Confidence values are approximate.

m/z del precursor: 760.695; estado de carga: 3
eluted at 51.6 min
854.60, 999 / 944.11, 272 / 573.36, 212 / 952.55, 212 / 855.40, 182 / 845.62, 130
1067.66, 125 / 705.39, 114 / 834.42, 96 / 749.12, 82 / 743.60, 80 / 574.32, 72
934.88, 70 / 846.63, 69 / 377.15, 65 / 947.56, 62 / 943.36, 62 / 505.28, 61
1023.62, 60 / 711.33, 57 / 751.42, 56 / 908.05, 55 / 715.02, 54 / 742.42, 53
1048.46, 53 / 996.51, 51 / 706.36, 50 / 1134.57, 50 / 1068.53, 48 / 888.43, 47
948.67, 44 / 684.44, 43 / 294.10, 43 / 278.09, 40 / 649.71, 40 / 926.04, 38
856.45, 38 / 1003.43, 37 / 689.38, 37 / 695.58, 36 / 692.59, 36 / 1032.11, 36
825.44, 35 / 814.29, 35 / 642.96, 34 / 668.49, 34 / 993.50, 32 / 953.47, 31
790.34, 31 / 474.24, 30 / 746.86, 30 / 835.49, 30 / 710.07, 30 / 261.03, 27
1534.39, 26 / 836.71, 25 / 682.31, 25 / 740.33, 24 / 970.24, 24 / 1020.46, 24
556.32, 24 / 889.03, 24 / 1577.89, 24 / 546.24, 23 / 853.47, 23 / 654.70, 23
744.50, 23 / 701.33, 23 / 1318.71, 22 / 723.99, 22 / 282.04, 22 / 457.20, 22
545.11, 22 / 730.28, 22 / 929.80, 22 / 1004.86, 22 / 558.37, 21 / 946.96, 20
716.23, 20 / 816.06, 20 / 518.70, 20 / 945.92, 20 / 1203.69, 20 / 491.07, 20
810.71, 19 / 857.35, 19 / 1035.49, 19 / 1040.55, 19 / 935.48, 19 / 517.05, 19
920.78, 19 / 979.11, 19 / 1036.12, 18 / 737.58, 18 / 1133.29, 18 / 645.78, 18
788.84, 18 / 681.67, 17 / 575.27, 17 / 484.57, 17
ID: YNVPVPGGEM[Oxidation]ATTLEQ[Deamidated]ADTAAK, high, 95%
PTMs: oxidation on M10 and deamidation on Q16
Calculated monoisotopic mass: 2279.0627 Da
Matched intensity: 50%
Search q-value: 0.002
Precursor neutral mass: 2279.063 Da
Ion assignments:
y5 505.28
y7 +Q[Deamidated]A 705.39
y8 +E 834.42
y9 +L 947.56
y10 +T 1048.46
y13^2 +M[Oxidation]AT 684.44
y14^2 +E 749.12
y17^2 +PGG 854.60
y19^2 +PV 952.55
b2 +YN 278.09
b3 +V 377.15
b4 +P 474.24
b5 +V 573.36
b14^2 723.99
b17^2 +EQ[Deamidated]A 888.43
b19^2 +DT 996.51
b20^2 +A 1032.11
b21^2 +A 1067.66
y17-18^2 845.62
b5-17 556.32
b5 iso1 574.32
y7 iso1 706.36
y8 iso1 835.49
y9 iso1 948.67

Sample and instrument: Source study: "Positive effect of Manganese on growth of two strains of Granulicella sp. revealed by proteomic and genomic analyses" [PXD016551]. Sampled organism(s): Granulicella sp. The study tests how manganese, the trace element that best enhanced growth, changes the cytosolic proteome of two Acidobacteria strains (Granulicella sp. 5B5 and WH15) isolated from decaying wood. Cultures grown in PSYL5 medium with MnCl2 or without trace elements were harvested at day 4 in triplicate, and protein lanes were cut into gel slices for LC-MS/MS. Sample conditions: strain: WH15; genome: CP042596; material: cells (cytosolic protein extract); time: day 4 of growth; medium: PSYL5 medium. For digestion, trypsin was used. Precursors were fragmented using CID; instrument: LTQ Orbitrap Velos. Low-resolution MS/MS; allow 0.5 m/z on fragment masses.